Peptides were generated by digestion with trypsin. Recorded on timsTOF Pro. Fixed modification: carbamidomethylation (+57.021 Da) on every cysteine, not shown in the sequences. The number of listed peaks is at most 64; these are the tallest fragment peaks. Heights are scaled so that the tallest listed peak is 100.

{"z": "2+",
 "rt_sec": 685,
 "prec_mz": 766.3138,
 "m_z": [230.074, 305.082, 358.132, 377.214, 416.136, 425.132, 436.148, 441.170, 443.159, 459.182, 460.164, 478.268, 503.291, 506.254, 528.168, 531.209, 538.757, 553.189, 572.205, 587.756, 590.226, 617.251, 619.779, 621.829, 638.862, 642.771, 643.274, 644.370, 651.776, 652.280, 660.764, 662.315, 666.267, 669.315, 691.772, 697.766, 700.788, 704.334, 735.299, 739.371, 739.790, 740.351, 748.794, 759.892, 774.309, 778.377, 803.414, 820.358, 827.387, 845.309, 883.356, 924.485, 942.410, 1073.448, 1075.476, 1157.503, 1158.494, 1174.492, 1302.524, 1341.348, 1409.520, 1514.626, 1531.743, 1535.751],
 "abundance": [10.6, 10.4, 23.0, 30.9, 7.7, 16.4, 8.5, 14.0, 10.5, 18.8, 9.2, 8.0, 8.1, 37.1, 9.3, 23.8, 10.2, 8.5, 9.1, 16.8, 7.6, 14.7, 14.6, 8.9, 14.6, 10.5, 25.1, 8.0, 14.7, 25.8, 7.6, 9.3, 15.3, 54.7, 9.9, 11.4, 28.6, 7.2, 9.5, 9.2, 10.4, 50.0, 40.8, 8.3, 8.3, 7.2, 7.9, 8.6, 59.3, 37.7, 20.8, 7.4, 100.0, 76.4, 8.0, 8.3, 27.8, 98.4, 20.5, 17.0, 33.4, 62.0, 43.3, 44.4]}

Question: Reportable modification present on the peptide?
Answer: No reportable modification.

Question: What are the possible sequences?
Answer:
1. DNQTMDSAYETTR: 99%

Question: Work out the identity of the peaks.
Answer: 942.410 y8; 1174.492 y10; 1073.448 y9; 827.387 y7; 669.315 y5; 740.351 y6; 845.309 b8-H2O; 506.254 y4; 377.214 y3; 652.280 y5-NH3; 643.274 y11-NH3++; 358.132 b3; 459.182 b4; 587.756 y10++; 651.776 y11++; 441.170 b4-H2O; 230.074 b2; 642.771 y11-H2O++; 572.205 b5-H2O; 590.226 b5

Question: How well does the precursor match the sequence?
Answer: The expected m/z is 766.3201, making the error -8.2 ppm.

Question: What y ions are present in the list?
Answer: y3, y4, y5, y6, y7, y8, y9, y10 and y11.

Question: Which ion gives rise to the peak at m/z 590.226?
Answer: m/z 590.226 is b5: the first 5 residues (DNQTM), charge 1+.